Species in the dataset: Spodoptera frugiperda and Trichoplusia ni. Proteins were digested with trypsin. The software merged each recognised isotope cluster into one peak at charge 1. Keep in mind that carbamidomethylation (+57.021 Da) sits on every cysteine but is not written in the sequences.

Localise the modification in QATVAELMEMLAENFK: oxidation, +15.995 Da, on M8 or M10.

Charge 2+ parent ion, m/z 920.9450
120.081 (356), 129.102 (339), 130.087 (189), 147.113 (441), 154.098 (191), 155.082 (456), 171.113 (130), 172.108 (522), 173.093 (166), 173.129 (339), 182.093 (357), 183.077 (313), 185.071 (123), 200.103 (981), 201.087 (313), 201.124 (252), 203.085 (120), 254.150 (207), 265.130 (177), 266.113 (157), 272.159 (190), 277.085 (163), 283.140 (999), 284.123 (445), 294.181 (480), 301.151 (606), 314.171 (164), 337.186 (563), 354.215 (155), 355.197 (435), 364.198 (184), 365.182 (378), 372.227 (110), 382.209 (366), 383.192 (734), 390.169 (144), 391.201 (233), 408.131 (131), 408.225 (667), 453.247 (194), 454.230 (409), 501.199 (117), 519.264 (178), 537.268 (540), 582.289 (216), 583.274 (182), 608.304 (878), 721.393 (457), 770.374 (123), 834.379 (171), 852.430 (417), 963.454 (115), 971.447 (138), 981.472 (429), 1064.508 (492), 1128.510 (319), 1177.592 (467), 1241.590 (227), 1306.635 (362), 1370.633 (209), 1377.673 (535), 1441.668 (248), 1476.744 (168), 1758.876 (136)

A fit to y7 at 852.430 and y8 at 981.472 is obtained with M8 and not with M10. Localized to M8: QATVAELM(ox)EMLAENFK.

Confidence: 99%
Ions assigned:
mz,ion
147.113,y1 +K
294.181,y2 +F
408.225,y3 +N
537.268,y4 +E
608.304,y5 +A
721.393,y6 +L
852.430,y7 +M
981.472,y8 +E
1128.510,y9 +M(ox)
1241.590,y10 +L
1370.633,y11 +E
1441.668,y12 +A
200.103,b2 +QA
301.151,b3 +T
129.102,y1-H2O
130.087,y1-NH3
391.201,y3-NH3
963.454,y8-H2O
1064.508,y9-CH4SO
1177.592,y10-CH4SO
1306.635,y11-CH4SO
1377.673,y12-CH4SO
1476.744,y13-CH4SO
182.093,b2-H2O
183.077,b2-NH3
283.140,b3-H2O
284.123,b3-NH3
382.209,b4-H2O
383.192,b4-NH3
453.247,b5-H2O
454.230,b5-NH3
582.289,b6-H2O
583.274,b6-NH3
971.447,b9-H2O
172.108,a2
155.082,internal-AT-H2O
171.113,internal-VA
173.093,internal-AT
173.129,internal-TV-CO
201.087,internal-AE
201.124,internal-TV
254.150,internal-ATV-H2O
272.159,internal-ATV
277.085,internal-M(ox)E
314.171,internal-AEL
390.169,internal-ELM(ox)
120.081,Imm-F